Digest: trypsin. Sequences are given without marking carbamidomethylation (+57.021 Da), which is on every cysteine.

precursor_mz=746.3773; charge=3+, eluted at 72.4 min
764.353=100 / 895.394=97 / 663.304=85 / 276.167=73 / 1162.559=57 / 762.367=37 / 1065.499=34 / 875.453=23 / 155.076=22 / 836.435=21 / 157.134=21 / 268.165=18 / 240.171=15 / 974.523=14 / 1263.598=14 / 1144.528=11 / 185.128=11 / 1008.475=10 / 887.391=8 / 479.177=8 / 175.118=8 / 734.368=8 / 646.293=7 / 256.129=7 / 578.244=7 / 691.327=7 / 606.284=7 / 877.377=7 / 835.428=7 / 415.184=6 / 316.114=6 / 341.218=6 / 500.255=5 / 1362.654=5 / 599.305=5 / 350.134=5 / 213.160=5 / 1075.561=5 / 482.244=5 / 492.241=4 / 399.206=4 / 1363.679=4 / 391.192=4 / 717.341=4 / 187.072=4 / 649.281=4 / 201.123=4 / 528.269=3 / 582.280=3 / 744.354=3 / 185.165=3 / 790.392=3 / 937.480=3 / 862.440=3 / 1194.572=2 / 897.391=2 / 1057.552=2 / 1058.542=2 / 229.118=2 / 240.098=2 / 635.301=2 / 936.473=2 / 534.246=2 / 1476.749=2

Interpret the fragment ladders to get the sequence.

With m/z 746.3773 and charge 3+, the precursor has a neutral mass of 2236.110 Da.

The y-ion series, read from the C-terminus, with a start of 19.018 (water plus a proton):
y1 175.118: +156.100 = R
y2 276.167: +101.049 = T
y3 391.192: +115.025 = D
y4 492.241: +101.049 = T
y5 606.284: +114.043 = N
y7 764.353: +158.069 = a gap (could be A + S, or G + T, in either order)
y8 895.394: +131.041 = M
y9 1008.475: +113.081 = L/I
y10 1065.499: +57.024 = G
y11 1162.559: +97.060 = P
y12 1263.598: +101.039 = T
y13 1362.654: +99.056 = V
Subtracting the last y ion from MH+: 874.46 = an unread stretch

b-ion series, N-terminus onward, starting at 1.007 (a proton):
b2 185.128: +184.121 = a gap (could be A + L/I, in either order)
b ion 663.304: +478.176 = an unread stretch
b ion 762.367: +99.063 = V
b ion 875.453: +113.086 = L/I
b ion 974.523: +99.070 = V
b ion 1075.561: +101.038 = T

These singly charged ions give only part of the sequence: {184.121}{478.176}VLVTPGLM{158.069}NTDTR. Mass does not tell L from I, so L stands for either.

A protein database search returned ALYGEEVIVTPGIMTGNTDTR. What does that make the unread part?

Gap 184.121 -> AL (184.121)
Gap 478.176 -> YGEE (478.170)
Gap 158.069 -> TG (158.069)
Calculated mass 2236.105 Da; observed 2236.110 Da.

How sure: 99%
Assigned peaks: 157.134 (a(2)+), 175.118 (y(1)+), 185.128 (b(2)+), 185.165 (VI-CO internal), 187.072 (GE internal), 201.123 (VT internal), 213.160 (VI internal), 229.118 (EV internal), 256.129 (TPG internal), 268.165 (PGI internal), 276.167 (y(2)+), 316.114 (GEE internal), 350.134 (YGE internal), 391.192 (y(3)+), 399.206 (PGIM internal), 415.184 (GEEV internal), 479.177 (YGEE internal), 492.241 (y(4)+), 500.255 (PGIMT internal), 606.284 (y(5)+), 635.301 (a(6)+), 663.304 (b(6)+), 734.368 (a(7)+), 744.354 (b(7)-H2O+), 762.367 (b(7)+), 764.353 (y(7)+), 875.453 (b(8)+), 877.377 (y(8)-H2O+), 895.394 (y(8)+), 936.473 (y(18)-H2O++), 974.523 (b(9)+), 1008.475 (y(9)+), 1057.552 (b(10)-H2O+), 1065.499 (y(10)+), 1075.561 (b(10)+), 1144.528 (y(11)-H2O+), 1162.559 (y(11)+), 1263.598 (y(12)+), 1362.654 (y(13)+)